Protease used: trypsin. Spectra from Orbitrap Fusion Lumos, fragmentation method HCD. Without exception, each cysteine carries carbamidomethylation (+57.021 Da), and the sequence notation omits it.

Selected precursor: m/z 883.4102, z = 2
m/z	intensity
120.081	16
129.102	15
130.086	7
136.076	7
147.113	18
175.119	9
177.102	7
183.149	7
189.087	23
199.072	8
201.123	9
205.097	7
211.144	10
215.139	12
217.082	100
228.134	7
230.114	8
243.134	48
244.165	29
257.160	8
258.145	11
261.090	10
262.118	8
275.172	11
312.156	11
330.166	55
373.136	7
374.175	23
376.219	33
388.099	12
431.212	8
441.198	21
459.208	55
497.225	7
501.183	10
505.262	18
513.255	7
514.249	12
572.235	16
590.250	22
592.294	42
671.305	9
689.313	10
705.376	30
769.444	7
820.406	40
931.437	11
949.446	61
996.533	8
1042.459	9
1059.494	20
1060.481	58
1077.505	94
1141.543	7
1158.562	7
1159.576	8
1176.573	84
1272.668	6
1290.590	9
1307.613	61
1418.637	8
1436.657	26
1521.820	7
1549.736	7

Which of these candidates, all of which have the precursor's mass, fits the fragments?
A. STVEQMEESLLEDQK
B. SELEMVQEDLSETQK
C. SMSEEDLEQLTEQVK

Selected: B, SELEMVQEDLSETQK.

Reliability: 0.99
Fragment ions: 129.102 is y1-H2O, 130.086 is y1-NH3, 147.113 is y1, 189.087 is a2, 199.072 is b2-H2O, 201.123 is internal LS, 215.139 is internal EL-CO, 217.082 is b2, 228.134 is internal VQ, 230.114 is internal TQ, 243.134 is internal EL, 257.160 is y2-H2O, 258.145 is y2-NH3, 261.090 is internal EM, 275.172 is y2, 312.156 is b3-H2O, 330.166 is b3, 373.136 is internal QED, 374.175 is internal LEM, 376.219 is y3, 431.212 is a4, 441.198 is b4-H2O, 459.208 is b4, 505.262 is y4, 572.235 is b5-H2O, 590.250 is b5, 592.294 is y5, 671.305 is b6-H2O, 689.313 is b6, 705.376 is y6, 820.406 is y7, 931.437 is y8-H2O, 949.446 is y8, 1059.494 is y9-H2O, 1060.481 is y9-NH3, 1077.505 is y9, 1158.562 is y10-H2O, 1176.573 is y10, 1290.590 is y11-NH3, 1307.613 is y11, 1418.637 is y12-H2O, 1436.657 is y12, 1549.736 is y13